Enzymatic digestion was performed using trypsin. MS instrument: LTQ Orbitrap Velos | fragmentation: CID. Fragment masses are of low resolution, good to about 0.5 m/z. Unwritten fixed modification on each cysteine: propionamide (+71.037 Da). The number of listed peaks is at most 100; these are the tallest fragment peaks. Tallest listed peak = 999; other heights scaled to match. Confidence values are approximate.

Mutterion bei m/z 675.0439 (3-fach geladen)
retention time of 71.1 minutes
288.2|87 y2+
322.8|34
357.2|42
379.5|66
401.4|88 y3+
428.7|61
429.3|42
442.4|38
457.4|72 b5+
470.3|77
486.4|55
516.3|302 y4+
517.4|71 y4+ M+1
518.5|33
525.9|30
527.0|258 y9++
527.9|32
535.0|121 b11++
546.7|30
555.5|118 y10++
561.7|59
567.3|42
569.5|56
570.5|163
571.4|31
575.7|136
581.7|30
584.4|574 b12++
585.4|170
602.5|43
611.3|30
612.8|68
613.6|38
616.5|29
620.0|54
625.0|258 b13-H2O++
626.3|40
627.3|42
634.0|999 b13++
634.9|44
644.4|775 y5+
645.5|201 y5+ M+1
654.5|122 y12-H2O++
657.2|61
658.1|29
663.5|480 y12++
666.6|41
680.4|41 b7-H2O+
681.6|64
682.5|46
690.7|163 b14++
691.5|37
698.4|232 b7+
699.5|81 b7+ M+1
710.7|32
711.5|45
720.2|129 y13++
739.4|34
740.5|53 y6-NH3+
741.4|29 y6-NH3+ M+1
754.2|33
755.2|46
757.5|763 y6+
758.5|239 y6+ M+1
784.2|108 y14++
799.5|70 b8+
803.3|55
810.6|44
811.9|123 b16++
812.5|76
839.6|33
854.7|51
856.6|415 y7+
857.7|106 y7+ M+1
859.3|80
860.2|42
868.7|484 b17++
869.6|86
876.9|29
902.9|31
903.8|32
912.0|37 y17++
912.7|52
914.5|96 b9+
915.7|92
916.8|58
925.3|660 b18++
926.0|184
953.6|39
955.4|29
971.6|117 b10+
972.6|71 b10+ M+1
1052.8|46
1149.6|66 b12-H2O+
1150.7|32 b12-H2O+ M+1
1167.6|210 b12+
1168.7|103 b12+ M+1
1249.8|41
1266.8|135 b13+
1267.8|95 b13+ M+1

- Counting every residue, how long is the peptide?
  The peptide is 19 residues long.

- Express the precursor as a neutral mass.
  The m/z less the proton mass (1.00728), all multiplied by 3, is 2022.110 Da.

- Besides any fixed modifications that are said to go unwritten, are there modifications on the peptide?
  No.

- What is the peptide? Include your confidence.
  VTAGQQLTDGPVVLQDILR (0.99)

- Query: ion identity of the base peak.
  The signal at m/z 634.0 is annotated b13++: the first 13 residues (VTAGQQLTDGPVV), charge 2+.

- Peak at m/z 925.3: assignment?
  The ion observed at m/z 925.3 is b18++. It represents the first 18 residues (VTAGQQLTDGPVVLQDIL), charge 2+.

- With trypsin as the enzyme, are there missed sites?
  Missed cleavages: none.

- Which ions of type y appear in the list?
  y2, y3, y4, y5, y6, y7, y9, y10, y12, y13, y14 and y17.